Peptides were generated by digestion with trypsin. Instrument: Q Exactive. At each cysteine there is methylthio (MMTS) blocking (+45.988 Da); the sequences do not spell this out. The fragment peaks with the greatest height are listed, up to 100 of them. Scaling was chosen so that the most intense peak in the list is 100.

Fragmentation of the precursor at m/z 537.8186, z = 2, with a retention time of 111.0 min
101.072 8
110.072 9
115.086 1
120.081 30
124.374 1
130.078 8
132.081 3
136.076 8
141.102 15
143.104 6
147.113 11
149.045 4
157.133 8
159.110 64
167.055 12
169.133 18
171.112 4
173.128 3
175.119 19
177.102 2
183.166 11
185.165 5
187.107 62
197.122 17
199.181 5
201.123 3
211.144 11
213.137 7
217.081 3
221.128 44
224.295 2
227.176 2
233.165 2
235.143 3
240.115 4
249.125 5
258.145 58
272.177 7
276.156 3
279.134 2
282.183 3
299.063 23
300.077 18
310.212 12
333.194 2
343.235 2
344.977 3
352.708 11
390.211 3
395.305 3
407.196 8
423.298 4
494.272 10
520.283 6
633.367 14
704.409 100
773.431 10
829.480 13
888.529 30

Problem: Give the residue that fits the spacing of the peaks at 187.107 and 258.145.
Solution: Gap: 71.038 | Match: alanine (A) | Residue mass: 71.037

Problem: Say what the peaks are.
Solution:
- y1 +R, 175.119
- y4 +FTA, 494.272
- y6 +PI, 704.409
- y6^2, 352.708
- y8 +AL, 888.529
- b2 +SV, 187.107
- b3 +A, 258.145
- b8, 829.480
- a2, 159.110
- internal VA, 171.112
- internal LP, 211.144
- internal FT-CO, 221.128
- internal FT, 249.125
- internal ALP, 282.183
- imm F, 120.081

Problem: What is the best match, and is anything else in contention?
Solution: SVALPIFTAR, 0.98